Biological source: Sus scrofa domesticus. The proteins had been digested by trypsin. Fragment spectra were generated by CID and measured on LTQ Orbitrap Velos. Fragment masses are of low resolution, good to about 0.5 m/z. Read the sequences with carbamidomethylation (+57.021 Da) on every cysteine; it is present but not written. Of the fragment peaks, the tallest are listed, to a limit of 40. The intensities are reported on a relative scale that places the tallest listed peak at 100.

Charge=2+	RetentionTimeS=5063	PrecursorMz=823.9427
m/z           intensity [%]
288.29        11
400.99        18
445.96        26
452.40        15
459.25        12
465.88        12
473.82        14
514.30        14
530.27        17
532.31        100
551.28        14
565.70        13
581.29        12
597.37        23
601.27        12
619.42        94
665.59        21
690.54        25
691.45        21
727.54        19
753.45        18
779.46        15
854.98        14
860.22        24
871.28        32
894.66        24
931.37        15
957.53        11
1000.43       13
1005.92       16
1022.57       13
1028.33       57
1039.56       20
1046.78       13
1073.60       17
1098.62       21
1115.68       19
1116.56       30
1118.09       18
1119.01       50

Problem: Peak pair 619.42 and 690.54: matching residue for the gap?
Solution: The step is 71.12; alanine (A) has residue mass 71.04 and matches it.

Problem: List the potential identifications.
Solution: SLVTEAQDLASPFLR
Certainty: near certain, 99%
Alternative assignments: n/a

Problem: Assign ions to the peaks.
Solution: y4 = 532.31, y5 = 619.42, b10 = 1028.33, y6 = 690.54, b11-NH3 = 1098.62, b11 = 1115.68, b5 = 530.27, y4-H2O = 514.30, y9 = 1046.78, b6 = 601.27, b9 = 957.53, y2 = 288.29